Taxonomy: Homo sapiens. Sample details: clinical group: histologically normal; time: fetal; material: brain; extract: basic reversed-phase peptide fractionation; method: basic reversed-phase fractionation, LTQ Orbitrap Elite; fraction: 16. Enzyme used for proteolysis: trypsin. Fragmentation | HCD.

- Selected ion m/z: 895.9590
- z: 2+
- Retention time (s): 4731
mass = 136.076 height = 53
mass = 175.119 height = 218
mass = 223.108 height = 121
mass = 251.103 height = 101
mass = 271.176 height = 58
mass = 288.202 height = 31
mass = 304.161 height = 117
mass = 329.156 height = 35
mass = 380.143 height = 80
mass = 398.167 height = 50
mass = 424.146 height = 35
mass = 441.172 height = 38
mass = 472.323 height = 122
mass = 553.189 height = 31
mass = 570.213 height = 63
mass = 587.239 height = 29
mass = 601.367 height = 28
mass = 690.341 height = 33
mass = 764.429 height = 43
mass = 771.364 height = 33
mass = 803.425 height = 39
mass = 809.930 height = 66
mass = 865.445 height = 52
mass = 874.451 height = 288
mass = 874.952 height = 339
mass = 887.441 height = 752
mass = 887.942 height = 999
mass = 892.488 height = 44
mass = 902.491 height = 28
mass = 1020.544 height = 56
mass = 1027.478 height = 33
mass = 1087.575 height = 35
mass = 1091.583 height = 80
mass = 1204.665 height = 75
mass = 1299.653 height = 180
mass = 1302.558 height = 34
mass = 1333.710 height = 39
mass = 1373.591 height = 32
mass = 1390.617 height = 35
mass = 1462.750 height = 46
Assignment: [+43.0058]-EREELAQQYEAILR
How sure: near certain
Modifications: carbamylation on the N-terminus; Elemental formula: C76H123N23O27; Matched intensity: 67%; From protein: Synaptic vesicle glycoprotein 2A (SV2A, Q7L0J3); Location: 144-157; Organism: Homo sapiens
Fragment ions: 136.076 = imm Y, 175.119 = y1+, 271.176 = y2-NH3+, 288.202 = y2+, 329.156 = b2+, 441.172 = b3-NH3+, 472.323 = y4+, 570.213 = b4-NH3+, 587.239 = b4+, 601.367 = y5+, 764.429 = y6+, 771.364 = b6+, 809.930 = y13++, 887.441 = precursor-NH3++, 887.942 = precursor-NH3++ 13C, 892.488 = y7+, 1020.544 = y8+, 1027.478 = b8+, 1091.583 = y9+, 1204.665 = y10+, 1302.558 = b10-NH3+, 1333.710 = y11+, 1373.591 = b11-NH3+, 1390.617 = b11+, 1462.750 = y12+